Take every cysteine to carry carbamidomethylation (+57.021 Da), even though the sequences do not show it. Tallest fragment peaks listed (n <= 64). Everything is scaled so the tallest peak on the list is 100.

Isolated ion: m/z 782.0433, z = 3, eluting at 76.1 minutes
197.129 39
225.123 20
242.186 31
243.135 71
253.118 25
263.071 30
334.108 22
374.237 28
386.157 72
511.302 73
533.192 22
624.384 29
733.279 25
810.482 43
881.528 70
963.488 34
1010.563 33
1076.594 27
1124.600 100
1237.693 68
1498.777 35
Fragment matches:
374.237: y3
511.302: y4
624.384: y5
810.482: y7
881.528: y8
1010.563: y9
1124.600: y10
1237.693: y11
1498.777: y13
386.157: b3
533.192: b4
733.279: b6
242.186: y2-H2O
253.118: b2-H2O
243.135: a2
263.071: internal-DM[Oxidation]
334.108: internal-DM[Oxidation]A
ID: [Acetyl]-VEDM[Oxidation]AELTCLNEASVLHNLK, 90%
Modifications: acetylation on the N-terminus and oxidation on M4
Elemental formula: C98H162N26O36S2
Calculated mass: 2343.1086 Da
Mass error: -0.2 ppm
Bonds covered: 12 of 19
Neutral mass: 2343.108 Da

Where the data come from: The sample analysed here came from Homo sapiens. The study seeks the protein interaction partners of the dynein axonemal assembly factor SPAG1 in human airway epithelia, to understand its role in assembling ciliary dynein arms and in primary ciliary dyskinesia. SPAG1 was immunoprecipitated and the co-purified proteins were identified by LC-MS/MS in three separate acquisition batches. Proteins were cut into peptides with trypsin. Spectra were acquired by HCD fragmentation; the instrument was Q Exactive HF.